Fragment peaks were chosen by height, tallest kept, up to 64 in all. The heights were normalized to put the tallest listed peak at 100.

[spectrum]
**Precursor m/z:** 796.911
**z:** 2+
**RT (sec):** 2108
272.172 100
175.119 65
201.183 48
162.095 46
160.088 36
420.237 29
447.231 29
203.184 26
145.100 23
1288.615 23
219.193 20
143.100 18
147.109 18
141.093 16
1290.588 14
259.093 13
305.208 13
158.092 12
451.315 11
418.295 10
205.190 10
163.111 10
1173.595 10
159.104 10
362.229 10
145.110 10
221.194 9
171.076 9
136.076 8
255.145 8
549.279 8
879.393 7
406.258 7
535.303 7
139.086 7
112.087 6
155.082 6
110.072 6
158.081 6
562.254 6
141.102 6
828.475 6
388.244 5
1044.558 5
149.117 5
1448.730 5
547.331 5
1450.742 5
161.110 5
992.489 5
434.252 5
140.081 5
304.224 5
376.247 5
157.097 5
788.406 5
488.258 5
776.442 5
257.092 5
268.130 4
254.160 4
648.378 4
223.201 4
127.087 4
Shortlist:
#1 [+304.2054]-DESENLLNQAR | firm
Bonds covered: 7 of 10 | Organism: Homo sapiens | Residues whose order the peaks leave open: S3-E4, N8-A10
Fragment annotation: 112.087 (R-NH3 immonium), 158.092 (y1-NH3), 175.119 (y1), 420.237 (b1), 488.258 (y4), 549.279 (b2), 788.406 (p-NH3(2+)), 828.475 (y7), 879.393 (b5), 992.489 (b6), 1044.558 (y9), 1173.595 (y10)

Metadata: Source organism: Homo sapiens. Experimental condition: material: uterosacral ligament connective tissue. The enzyme used for digestion was trypsin. The instrument was Q Exactive.